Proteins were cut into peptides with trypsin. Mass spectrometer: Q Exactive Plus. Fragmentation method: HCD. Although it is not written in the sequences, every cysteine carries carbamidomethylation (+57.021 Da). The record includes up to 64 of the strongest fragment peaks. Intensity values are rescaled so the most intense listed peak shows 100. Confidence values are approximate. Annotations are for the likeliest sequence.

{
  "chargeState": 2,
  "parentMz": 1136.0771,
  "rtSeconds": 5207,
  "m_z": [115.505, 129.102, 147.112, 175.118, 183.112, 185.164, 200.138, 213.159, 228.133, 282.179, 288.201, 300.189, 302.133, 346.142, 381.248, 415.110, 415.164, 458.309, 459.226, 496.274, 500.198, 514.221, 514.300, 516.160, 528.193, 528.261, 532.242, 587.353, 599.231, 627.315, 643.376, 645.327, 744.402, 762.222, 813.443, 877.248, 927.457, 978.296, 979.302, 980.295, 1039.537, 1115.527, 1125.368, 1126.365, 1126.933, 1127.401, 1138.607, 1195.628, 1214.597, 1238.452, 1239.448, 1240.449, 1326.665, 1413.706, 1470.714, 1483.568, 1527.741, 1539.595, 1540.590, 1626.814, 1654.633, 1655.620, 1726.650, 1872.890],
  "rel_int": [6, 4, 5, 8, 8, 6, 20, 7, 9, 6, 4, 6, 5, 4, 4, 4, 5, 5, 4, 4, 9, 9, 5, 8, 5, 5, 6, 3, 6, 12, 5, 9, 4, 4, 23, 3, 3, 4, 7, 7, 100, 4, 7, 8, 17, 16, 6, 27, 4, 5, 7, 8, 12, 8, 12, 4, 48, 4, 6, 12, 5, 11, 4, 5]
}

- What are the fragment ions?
  * 175.118 = y1
* 185.164 = a2
* 213.159 = b2
* 282.179 = b3-H2O
* 288.201 = y2
* 300.189 = b3
* 302.133 = int SVD
* 346.142 = int VDM
* 381.248 = b4-H2O
* 458.309 = y4
* 496.274 = b5-H2O
* 587.353 = y5
* 627.315 = b6-H2O
* 645.327 = b6
* 744.402 = b7
* 813.443 = y7
* 927.457 = b10-H2O
* 1039.537 = y9
* 1115.527 = b12-H2O
* 1138.607 = y10
* 1195.628 = y11
* 1214.597 = b13-H2O
* 1326.665 = y12
* 1413.706 = y13
* 1470.714 = y14
* 1527.741 = y15
* 1626.814 = y16
* 1872.890 = y18

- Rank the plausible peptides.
  1) LVSVDMVGGSMGVPEPEEAVIR (confidence 0.99)

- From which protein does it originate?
  AB hydrolase-1 domain-containing protein (Mp_7g04290, A0AAF6BW13), residues 507 to 528 (shared; other genes: 1).

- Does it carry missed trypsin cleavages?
  No.